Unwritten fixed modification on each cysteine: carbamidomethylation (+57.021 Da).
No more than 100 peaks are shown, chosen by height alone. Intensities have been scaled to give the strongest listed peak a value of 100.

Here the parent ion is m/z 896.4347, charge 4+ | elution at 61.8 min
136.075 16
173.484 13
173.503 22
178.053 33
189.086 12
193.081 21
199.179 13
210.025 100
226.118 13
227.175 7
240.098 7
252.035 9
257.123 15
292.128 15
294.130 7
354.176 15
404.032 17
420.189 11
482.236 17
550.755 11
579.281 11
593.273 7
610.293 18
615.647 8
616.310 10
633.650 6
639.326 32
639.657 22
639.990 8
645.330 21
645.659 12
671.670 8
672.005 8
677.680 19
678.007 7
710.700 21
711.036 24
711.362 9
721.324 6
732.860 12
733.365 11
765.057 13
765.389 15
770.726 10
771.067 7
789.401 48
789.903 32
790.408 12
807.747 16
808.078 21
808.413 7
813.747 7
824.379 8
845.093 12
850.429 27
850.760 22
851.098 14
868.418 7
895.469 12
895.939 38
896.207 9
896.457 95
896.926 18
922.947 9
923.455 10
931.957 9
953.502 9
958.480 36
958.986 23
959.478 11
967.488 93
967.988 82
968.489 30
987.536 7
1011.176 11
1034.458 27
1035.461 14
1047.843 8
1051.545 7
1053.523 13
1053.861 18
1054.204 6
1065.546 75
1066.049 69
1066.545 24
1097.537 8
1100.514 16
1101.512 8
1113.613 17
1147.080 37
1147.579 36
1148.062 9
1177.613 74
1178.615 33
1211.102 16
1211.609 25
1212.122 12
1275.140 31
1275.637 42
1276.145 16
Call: RPTEQQQPQPHHIPTSAPVYQQPQQQQMTSS
Conf.: 99%
Chemical formula: C152H236N48O51S | Theoretical neutral mass: 3581.7070 Da | Error: +0.8 ppm | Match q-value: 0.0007 | Species: Mus musculus | Observed mass: 3581.710 Da | Peptide ends: one end was not made by the enzyme | Order not shown by the fragments: R1-Q7, P8-H12, P14-S16, P23-Q27
Annotated peaks: y2+ = 193.081 | y3+ = 294.130 | y9+ = 1034.458 | b7+ = 868.418 | b12++ = 732.860 | b13++ = 789.401 | b16++ = 931.957 | b17++ = 967.488 | b17+++ = 645.330 | b18+++ = 677.680 | b19++ = 1065.546 | b19+++ = 710.700 | b20++ = 1147.080 | b20+++ = 765.057 | b21++ = 1211.102 | b21+++ = 807.747 | b22++ = 1275.140 | b22+++ = 850.429 | b27+++ = 1053.523 | b17-H2O++ = 958.480 | TS internal = 189.086 | QP internal = 226.118 | QQ internal = 257.123 | YQ internal = 292.128 | QQP internal = 354.176 | YQQ internal = 420.189 | QQQP internal = 482.236 | PQQQQ internal = 610.293 | PVYQQ internal = 616.310 | Y immonium = 136.075 | b17+++ isotope = 645.659 | b19+++ isotope = 711.036 | b12++ isotope = 733.365 | b20+++ isotope = 765.389 | b13++ isotope = 789.903 | b13++ 2nd isotope = 790.408 | b21+++ isotope = 808.078 | b21+++ 2nd isotope = 808.413 | b22+++ isotope = 850.760 | b22+++ 2nd isotope = 851.098 | b17-H2O++ isotope = 958.986 | b17++ isotope = 967.988 | b17++ 2nd isotope = 968.489 | y9+ isotope = 1035.461 | b27+++ isotope = 1053.861 | b27+++ 2nd isotope = 1054.204 | b19++ isotope = 1066.049 | b19++ 2nd isotope = 1066.545 | b20++ isotope = 1147.579 | b21++ isotope = 1211.609 | b22++ isotope = 1275.637 | b22++ 2nd isotope = 1276.145

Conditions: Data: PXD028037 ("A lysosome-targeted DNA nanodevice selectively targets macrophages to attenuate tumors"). The analysed material came from Mus musculus. Digest: trypsin. Mass spectrometer: Orbitrap Fusion Lumos. Fragmentation method: HCD.